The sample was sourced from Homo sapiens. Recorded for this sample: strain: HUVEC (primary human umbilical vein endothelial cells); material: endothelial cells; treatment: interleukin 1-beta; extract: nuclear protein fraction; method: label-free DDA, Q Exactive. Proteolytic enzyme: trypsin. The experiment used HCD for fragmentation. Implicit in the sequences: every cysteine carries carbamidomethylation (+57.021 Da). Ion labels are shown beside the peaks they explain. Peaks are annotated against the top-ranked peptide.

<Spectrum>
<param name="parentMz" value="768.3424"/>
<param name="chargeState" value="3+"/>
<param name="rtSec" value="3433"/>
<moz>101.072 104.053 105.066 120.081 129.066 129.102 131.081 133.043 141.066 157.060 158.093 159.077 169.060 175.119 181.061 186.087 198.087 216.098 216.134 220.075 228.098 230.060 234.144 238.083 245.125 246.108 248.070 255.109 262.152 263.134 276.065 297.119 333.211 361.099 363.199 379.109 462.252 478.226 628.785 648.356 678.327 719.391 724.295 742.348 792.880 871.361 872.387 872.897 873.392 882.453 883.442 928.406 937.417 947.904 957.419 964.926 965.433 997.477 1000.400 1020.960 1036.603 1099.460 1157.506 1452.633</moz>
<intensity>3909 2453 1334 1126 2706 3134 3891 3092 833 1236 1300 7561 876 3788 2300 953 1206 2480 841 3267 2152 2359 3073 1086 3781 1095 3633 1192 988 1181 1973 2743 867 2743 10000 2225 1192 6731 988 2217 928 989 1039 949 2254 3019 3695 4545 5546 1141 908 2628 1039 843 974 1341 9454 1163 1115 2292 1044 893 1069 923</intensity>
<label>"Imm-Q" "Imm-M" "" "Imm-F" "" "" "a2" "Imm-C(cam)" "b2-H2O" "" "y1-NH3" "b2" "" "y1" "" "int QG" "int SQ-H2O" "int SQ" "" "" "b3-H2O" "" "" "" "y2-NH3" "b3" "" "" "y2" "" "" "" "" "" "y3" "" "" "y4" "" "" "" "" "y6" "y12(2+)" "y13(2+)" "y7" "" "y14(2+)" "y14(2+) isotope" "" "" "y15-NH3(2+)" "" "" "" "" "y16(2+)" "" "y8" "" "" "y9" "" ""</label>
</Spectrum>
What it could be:
- TGSQGQCTQ(deam)VRVEFMDDTSR | 95%
Modified residues: deamidation on Q9
Molecular formula: C91H147N29O37S2
Calculated mass: 2301.9954 Da
Precursor error: +4.3 ppm
Protein match: Small ribosomal subunit protein eS28 (RPS28, P62857)
Position in protein: 21-40
Species: Homo sapiens
Measured neutral mass: 2302.005 Da